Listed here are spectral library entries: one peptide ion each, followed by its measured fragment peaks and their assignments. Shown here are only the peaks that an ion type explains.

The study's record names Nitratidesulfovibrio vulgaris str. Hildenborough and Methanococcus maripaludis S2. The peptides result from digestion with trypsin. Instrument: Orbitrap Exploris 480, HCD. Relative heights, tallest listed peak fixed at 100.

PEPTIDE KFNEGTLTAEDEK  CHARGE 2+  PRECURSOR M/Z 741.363
1353.625 <37> (y12)
1335.610 <13> (b12)
1206.561 <92> (b11)
1189.533 <11> (b11-NH3)
1188.548 <7> (b11-H2O)
1092.514 <24> (y10)
1091.538 <8> (b10)
1074.511 <7> (b10-NH3)
963.466 <48> (y9)
962.493 <8> (b9)
945.473 <8> (b9-NH3)
906.438 <10> (y8)
891.457 <10> (b8)
805.400 <17> (y7)
732.855 <43> (precursor-NH3++)
732.361 <23> (precursor-H2O++)
692.308 <27> (y6)
677.330 <8> (b6)
591.264 <19> (y5)
520.229 <11> (y4)
502.230 <8> (b4-NH3)
391.182 <16> (y3)
373.185 <8> (b3-NH3)
276.155 <40> (y2)
258.145 <24> (y2-H2O)
147.113 <25> (y1)
130.087 <11> (y1-NH3)
129.103 <100> (y1-H2O)
ID confidence: 99%

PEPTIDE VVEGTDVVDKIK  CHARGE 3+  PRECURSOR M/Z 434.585
1103.599 <5> (y10)
974.557 <25> (y9)
816.487 <25> (y7)
701.458 <25> (y6)
602.391 <57> (y5)
601.836 <10> (y11++)
601.284 <8> (b6)
583.275 <7> (b6-H2O)
552.303 <24> (y10++)
543.298 <46> (y10-H2O++)
503.320 <37> (y4)
487.781 <15> (y9++)
478.779 <7> (y9-H2O++)
459.270 <8> (y8++)
456.285 <10> (internal VDKI)
450.267 <4> (y8-H2O++)
408.747 <6> (y7++)
403.149 <10> (internal EGTD)
388.294 <19> (y3)
373.174 <5> (internal GTDV)
357.215 <4> (internal DKI)
343.200 <8> (internal VDK)
274.105 <4> (internal GTD)
260.198 <11> (y2)
244.131 <9> (internal DK)
229.119 <14> (internal VE)
217.083 <5> (internal TD)
201.124 <21> (internal VE-CO)
199.145 <32> (b2)
187.072 <8> (internal EG)
171.150 <100> (a2)
169.061 <7> (internal EG-H2O)
159.077 <5> (internal GT)
147.113 <20> (y1)
130.087 <11> (y1-NH3)
129.103 <23> (y1-H2O)
102.056 <5> (immonium E)
ID confidence: 99%